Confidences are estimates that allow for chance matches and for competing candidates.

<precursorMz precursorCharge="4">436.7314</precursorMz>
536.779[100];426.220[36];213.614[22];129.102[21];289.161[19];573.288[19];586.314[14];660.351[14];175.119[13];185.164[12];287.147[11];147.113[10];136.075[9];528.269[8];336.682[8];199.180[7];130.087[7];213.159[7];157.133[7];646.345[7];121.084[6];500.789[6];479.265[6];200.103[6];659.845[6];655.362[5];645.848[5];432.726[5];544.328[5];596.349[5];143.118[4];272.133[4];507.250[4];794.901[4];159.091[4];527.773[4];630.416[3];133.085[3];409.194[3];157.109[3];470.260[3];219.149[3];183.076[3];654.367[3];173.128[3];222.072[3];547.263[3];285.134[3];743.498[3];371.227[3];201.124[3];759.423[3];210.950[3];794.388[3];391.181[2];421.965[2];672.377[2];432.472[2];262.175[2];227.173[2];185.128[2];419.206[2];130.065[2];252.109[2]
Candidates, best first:
- RPLRAFESDVFHNR	near certain, 99%
PTMs: none | Error: +0.0 ppm | Cleavages seen: 8 of 13 | Neutral mass: 1742.896 Da
Peak labels:
y1 175.119
y2 289.161
y3 426.220
y3++ 213.614
y4 573.288
y4++ 287.147
y5++ 336.682
b4++ 262.175
b6++ 371.227
b8++ 479.265
b9++ 536.779
b10++ 586.314
b11++ 659.845
y1-H2O 157.109
y2-NH3 272.133
y3-NH3 409.194
b8-H2O++ 470.260
b9-H2O++ 527.773
b9-NH3++ 528.269
precursor-NH3++++ 432.472
HN internal 252.109
FH internal 285.134
precursor-NH3++++ 13C 432.726

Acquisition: Origin (species): Homo sapiens. GFP-Trap pull-down from transfected HEK293 lysates, on-bead trypsin/LysC digestion, C18 StageTip desalting; nanoLC (50 cm C18, 91 min gradient) on Q Exactive HF-X, data-dependent top-20 HCD, label-free quantification. Experimental condition: strain: HEK293; material: cell lysate; extract: GFP-Trap affinity pull-down. Cleaved with trypsin. Recorded with HCD fragmentation (instrument: Q Exactive HF-X).